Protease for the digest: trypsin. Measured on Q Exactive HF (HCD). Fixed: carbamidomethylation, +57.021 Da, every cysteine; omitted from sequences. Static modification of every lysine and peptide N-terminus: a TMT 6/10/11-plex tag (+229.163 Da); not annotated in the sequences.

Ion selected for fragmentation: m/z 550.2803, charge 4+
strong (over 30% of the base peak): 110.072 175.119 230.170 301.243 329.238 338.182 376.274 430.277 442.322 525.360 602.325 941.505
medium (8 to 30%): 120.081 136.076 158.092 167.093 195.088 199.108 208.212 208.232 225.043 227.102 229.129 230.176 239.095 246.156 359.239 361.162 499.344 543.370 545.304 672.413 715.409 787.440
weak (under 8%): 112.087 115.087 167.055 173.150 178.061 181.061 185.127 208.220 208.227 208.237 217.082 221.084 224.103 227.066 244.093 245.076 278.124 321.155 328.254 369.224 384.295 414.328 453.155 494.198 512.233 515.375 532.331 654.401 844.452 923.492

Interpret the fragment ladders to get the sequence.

At charge 4+, a precursor m/z of 550.2803 gives a neutral mass of 2197.092 Da.

y series from the C-terminal end, starting value H2O + H+ (19.018):
y1 175.119: +156.101 = R
y2 246.156: +71.037 = A
y3 359.239: +113.083 = L/I
y4 430.277: +71.038 = A
y5 545.304: +115.027 = D
y6 602.325: +57.021 = G
y7 715.409: +113.084 = L/I
y8 844.452: +129.043 = E
y9 941.505: +97.053 = P
End of the y ladder to MH+: 1256.59 = a gap that this step does not resolve

b-ion ladder, read starting at the N-terminus, from a single proton (1.007):
b1 329.238: +328.231 = V with the terminal +229.16
b2 442.322: +113.084 = L/I
b3 543.370: +101.048 = T
b4 672.413: +129.043 = E
b5 787.440: +115.027 = D

Between the cleavages of b 787.440 and y 941.505, by the precursor mass: 470.16 = a gap that this step does not resolve

From these steps alone: VLTED[470.16 Da]PELGDALAR. L is written for L/I.

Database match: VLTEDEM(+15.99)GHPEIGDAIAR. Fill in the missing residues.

470.16: EM(+15.99)GH, 470.158 by calculation
Whole peptide: calculated 2197.089 Da, measured 2197.092.

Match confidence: firm
Peak annotations: 110.072 is imm H, 112.087 is imm R-NH3, 158.092 is y1-NH3, 167.093 is int GH-CO, 175.119 is y1, 185.127 is int AI, 195.088 is int GH, 199.108 is int PE-CO, 217.082 is int ED-CO, 227.066 is int ED-H2O, 227.102 is int PE, 229.129 is y2-NH3, 230.170 is intact tag, 244.093 is int GDA, 245.076 is int ED, 246.156 is y2, 301.243 is a1, 329.238 is b1, 359.239 is y3, 414.328 is a2, 430.277 is y4, 442.322 is b2, 512.233 is int PEIGD, 515.375 is a3, 525.360 is b3-H2O, 543.370 is b3, 545.304 is y5, 602.325 is y6, 654.401 is b4-H2O, 672.413 is b4, 715.409 is y7, 787.440 is b5, 844.452 is y8, 923.492 is y9-H2O, 941.505 is y9